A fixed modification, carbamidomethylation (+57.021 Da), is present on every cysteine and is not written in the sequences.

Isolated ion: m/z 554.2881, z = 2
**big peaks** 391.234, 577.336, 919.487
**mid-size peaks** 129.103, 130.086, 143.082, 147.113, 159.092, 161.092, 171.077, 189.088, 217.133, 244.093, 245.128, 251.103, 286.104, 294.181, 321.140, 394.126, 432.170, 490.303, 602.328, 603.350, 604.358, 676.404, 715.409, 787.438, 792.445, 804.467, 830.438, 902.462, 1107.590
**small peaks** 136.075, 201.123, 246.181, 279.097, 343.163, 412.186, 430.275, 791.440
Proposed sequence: STDQVSVPFK
Estimated confidence: secure
Not ruled out: none close
PTMs: none
Elemental formula: C49H78N12O17
Calculated mass: 1106.5608 Da
Error: +0.8 ppm
Backbone bonds with an ion: 8 of 9
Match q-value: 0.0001
Protein: Uncharacterized protein LOC113496305 (LOC113496305, A0A7E5VSC8)
Organism: Trichoplusia ni
Measured neutral mass: 1106.562 Da
Order not shown by the fragments: S1-T2
Peak annotations: 147.113 is y1, 294.181 is y2, 391.234 is y3, 490.303 is y4, 577.336 is y5, 676.404 is y6, 804.467 is y7, 919.487 is y8, 189.088 is b2, 432.170 is b4, 129.103 is y1-H2O, 130.086 is y1-NH3, 787.438 is y7-NH3, 902.462 is y8-NH3, 171.077 is b2-H2O, 286.104 is b3-H2O, 161.092 is a2, 217.133 is PF-CO internal, 244.093 is DQ internal, 245.128 is PF internal, 343.163 is DQV internal

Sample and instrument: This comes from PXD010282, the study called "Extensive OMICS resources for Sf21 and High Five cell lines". Organisms in this study: Spodoptera frugiperda and Trichoplusia ni. Sample conditions: strain: High Five; material: cells; extract: tryptic peptides, high pH reversed-phase prefractionated; method: MaxQuant Andromeda peak list, HCD FTMS. The protease used was trypsin. The peak lists were processed by MaxQuant, which moves fragments of known charge to their 1+ m/z.